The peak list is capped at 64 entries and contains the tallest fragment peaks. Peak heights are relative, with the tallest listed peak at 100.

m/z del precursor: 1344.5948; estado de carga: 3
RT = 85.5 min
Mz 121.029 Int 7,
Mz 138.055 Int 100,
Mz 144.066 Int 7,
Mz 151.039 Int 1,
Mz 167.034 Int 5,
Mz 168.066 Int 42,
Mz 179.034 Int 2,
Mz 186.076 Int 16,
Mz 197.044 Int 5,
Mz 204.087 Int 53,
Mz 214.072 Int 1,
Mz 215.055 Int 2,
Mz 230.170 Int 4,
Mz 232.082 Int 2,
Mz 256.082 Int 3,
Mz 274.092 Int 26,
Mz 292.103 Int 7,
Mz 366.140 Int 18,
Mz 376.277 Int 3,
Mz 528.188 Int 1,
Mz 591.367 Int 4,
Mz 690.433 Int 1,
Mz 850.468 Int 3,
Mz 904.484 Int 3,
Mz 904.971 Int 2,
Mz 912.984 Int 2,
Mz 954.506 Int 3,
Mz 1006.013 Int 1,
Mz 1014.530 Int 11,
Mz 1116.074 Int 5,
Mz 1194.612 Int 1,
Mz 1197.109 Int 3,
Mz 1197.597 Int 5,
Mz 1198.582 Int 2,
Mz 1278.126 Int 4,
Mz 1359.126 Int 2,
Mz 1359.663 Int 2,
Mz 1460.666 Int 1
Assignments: 138.055: HexNAc fragment, 204.087: HexNAc, 168.066: HexNAc-2H2O, 274.092: NeuAc-H2O, 366.140: HexHexNAc, 186.076: HexNAc-H2O, 1014.530: Y1^2, 144.066: HexNAc fragment, 292.103: NeuAc, 1116.074: Y2^2, 591.367: y4, 230.170: whole tag, 1278.126: Y4^2, 1197.109: Y3^2, 376.277: y1, 850.468: y6, 1359.126: Y5^2, 912.984: Y0^2, 1194.612: y9, 690.433: y5, 528.188: Hex2HexNAc
Leading candidate: [+229.1629]-N[+2204.7724]SSLC[+57.0215]ALC[+57.0215]VGSAK[+229.1629] selected as M+2 [fairly high]
Mods: a TMT 6/10/11-plex tag on the N-terminus, an N-glycan of composition HexNAc4Hex5NeuAc2 on N1, carbamidomethylation on C5, carbamidomethylation on C8 and a TMT 6/10/11-plex tag on K13; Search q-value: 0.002; Protein's organism: Felis catus; Neutral mass: 4030.763 Da (M+2 peak); Stretches of unproven order: N1-L4, C5-L7, G10-A12

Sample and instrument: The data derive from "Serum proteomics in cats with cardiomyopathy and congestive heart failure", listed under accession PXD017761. Biological source: Felis catus. The sample: material: serum. The protein sample was treated with trypsin for digestion. The spectra were recorded on Q Exactive.